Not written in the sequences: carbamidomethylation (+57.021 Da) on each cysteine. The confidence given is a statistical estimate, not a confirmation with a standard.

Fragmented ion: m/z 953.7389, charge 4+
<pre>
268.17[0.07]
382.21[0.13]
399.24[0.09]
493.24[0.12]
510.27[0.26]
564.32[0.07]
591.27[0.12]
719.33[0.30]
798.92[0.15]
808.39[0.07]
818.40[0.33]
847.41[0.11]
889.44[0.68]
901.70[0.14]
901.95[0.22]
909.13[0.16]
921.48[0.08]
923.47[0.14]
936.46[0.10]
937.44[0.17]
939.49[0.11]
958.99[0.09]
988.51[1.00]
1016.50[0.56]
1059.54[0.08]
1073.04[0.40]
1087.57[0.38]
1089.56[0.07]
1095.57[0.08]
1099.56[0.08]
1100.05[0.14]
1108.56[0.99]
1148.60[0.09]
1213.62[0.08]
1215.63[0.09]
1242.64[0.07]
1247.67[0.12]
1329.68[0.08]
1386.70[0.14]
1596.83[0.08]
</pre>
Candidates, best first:
1. DLNSLHQLQVVHQGFEADLAPLGNQVVAVQEEASR (99%)
Modified residues: none
Share of listed intensity explained: 84%
Bond coverage: 18 of 34
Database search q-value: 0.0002
Measured neutral mass: 3810.926 Da
Stretches of unproven order: D1-Q7, Q9-V10, H12-E16, P21-L22, E31-R35
Fragment assignments: int PLG (268.17) | int PLGN (382.21) | int PLGNQ (510.27) | y5 (591.27) | y6 (719.33) | y15++ (798.92) | b7 (808.39) | y7 (818.40) | y8 (889.44) | b25+++ (909.13) | b8 (921.48) | b16++ (923.47) | y18-H2O++ (939.49) | b17++ (958.99) | y9 (988.51) | b18++ (1016.50) | b19++ (1073.04) | y10 (1087.57) | b20-H2O++ (1099.56) | b20-NH3++ (1100.05) | b20++ (1108.56) | b10 (1148.60) | b22++ (1213.62) | y11 (1215.63) | b11 (1247.67) | y12 (1329.68) | y13 (1386.70) | y15 (1596.83)

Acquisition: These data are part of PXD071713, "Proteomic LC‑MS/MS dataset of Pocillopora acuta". The sample analysed here came from Pocillopora acuta. Recorded for this sample: material: whole larvae (pool of 10); time: stage 4 settler. Digested with trypsin. How were the spectra acquired? On Q Exactive HF, using HCD.